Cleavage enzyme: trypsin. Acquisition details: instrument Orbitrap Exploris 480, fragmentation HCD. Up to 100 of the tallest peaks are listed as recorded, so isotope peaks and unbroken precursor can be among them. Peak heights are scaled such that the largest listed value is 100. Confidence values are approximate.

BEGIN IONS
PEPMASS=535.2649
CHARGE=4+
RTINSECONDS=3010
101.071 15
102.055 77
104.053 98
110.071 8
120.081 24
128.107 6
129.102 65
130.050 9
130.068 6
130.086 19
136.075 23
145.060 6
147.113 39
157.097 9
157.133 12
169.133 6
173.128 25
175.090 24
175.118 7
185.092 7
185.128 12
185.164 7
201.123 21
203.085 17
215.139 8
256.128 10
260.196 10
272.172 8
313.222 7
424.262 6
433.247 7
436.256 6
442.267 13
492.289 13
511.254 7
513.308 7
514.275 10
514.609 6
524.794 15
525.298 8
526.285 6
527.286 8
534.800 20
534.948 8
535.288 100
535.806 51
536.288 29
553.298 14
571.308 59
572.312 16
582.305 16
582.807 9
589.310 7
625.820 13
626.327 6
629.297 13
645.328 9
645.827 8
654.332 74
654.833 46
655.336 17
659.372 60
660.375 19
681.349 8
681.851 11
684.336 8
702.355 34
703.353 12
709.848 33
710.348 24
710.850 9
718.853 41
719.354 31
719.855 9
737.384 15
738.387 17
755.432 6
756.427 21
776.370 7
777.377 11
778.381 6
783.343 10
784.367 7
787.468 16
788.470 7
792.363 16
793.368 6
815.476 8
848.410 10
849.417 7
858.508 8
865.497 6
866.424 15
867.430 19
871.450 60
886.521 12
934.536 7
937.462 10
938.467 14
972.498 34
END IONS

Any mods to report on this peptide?
No, none to report.

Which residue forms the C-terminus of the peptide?
Lysine, symbol K.

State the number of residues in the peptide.
The peptide is 19 residues long.

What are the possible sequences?
KALEEMEGSDNFKPNTSIK
ID confidence: confident

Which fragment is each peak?
imm. E: 102.055
imm. M: 104.053
imm. F: 120.081
y(1)-H2O: 129.102
y(1)-NH3: 130.086
int(GS): 145.060
y(1): 147.113
int(AL-CO): 157.133
int(SI-CO): 173.128
int(AL): 185.128
int(SI): 201.123
y(2): 260.196
b(3): 313.222
b(4): 442.267
y(9)++: 524.794
y(9)++ isotope: 525.298
b(5)-H2O: 553.298
b(5): 571.308
b(5) isotope: 572.312
y(10)++: 582.305
y(10)++ isotope: 582.807
y(11)++: 625.820
y(11)++ isotope: 626.327
y(12)-H2O++: 645.328
y(12)-H2O++ isotope: 645.827
y(12)++: 654.332
y(12)++ isotope: 654.833
y(12)++ 2nd isotope: 655.336
y(6): 659.372
y(6) isotope: 660.375
b(6)-H2O: 684.336
b(6): 702.355
b(6) isotope: 703.353
y(13)-H2O++: 709.848
y(13)-H2O++ isotope: 710.348
y(13)-H2O++ 2nd isotope: 710.850
y(13)++: 718.853
y(13)++ isotope: 719.354
y(13)++ 2nd isotope: 719.855
y(14)++: 784.367
y(7): 787.468
y(7) isotope: 788.470
y(8): 934.536

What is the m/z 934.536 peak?
At m/z 934.536: y(8), corresponding to the last 8 residues (FKPNTSIK), charge 1+.